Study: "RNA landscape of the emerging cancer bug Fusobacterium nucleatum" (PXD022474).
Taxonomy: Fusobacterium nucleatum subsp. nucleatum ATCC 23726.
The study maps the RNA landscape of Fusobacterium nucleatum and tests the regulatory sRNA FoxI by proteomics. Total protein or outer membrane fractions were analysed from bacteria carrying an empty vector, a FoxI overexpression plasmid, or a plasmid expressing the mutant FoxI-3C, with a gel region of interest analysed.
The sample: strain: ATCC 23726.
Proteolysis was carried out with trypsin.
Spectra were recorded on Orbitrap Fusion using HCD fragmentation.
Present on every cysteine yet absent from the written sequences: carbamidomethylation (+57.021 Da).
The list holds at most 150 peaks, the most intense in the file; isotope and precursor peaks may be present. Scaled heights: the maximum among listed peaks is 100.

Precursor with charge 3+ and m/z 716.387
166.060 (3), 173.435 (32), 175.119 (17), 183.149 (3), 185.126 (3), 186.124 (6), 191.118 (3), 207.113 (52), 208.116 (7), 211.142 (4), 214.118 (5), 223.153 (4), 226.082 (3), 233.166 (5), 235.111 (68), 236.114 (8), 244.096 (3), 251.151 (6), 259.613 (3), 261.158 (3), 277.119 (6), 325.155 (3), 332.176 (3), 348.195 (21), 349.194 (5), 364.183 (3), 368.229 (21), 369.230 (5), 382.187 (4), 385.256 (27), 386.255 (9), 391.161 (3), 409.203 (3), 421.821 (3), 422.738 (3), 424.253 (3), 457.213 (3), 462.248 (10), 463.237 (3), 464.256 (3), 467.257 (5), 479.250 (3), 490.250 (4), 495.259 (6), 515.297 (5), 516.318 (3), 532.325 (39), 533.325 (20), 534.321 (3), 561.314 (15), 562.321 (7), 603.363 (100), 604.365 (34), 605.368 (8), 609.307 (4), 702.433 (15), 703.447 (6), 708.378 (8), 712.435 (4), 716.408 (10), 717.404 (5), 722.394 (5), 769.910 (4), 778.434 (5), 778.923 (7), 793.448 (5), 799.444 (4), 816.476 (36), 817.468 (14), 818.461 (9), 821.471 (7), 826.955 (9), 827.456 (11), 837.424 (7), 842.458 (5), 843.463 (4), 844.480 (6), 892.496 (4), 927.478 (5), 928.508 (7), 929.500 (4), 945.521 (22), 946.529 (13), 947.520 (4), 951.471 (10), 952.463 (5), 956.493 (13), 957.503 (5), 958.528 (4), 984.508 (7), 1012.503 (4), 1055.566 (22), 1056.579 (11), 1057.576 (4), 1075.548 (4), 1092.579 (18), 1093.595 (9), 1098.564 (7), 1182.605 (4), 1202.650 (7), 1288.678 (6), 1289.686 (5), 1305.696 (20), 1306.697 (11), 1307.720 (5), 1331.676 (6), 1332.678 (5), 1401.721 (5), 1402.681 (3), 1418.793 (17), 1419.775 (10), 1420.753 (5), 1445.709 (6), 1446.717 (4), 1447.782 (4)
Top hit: YALFPHLNVFENVAFPLR
Match confidence: very high
Could also be: none in contention
Modifications: none
Elemental formula: C105H151N25O24
Monoisotopic mass: 2146.1364 Da
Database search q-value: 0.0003
From protein: Spermidine/putrescine import ATP-binding protein PotA (potA, Q8RI39)
Residues: 86-103
Taxon: Fusobacterium nucleatum
Measured neutral mass: 2146.139 Da
Identified fragments:
y(1)	175.119
y(3)	385.256
y(4)	532.325
y(5)	603.363
y(6)	702.433
y(7)	816.476
y(8)	945.521
y(9)	1092.579
y(11)	1305.696
y(12)	1418.793
y(13)++	778.434
y(14)++	826.955
b(2)	235.111
b(3)	348.195
b(4)	495.259
b(7)	842.458
b(8)	956.493
b(9)	1055.566
b(10)	1202.650
b(11)	1331.676
b(12)	1445.709
y(3)-NH3	368.229
y(4)-NH3	515.297
y(7)-NH3	799.444
y(8)-NH3	928.508
y(8)-H2O++	464.256
y(9)-NH3	1075.548
y(11)-NH3	1288.678
y(13)-NH3++	769.910
a(2)	207.113
internal NV-CO	186.124
internal NV	214.118
internal EN-H2O	226.082
internal LF-CO	233.166
internal EN	244.096
internal HL	251.151
internal LF	261.158
internal FE	277.119
internal FPH	382.187
internal FEN	391.161
internal PHLN	462.248
internal PHLNV	561.314
a(2) iso1	208.116
b(2) iso1	236.114
y(3)-NH3 iso1	369.230
y(4) iso1	533.325
internal PHLNV iso1	562.321
y(5) iso1	604.365
y(5) iso2	605.368
y(14)++ iso1	827.456
b(7) iso1	843.463
y(8) iso1	946.529
b(8) iso1	957.503
y(11)-NH3 iso1	1289.686
y(11) iso1	1306.697
b(11) iso1	1332.678
b(12) iso1	1446.717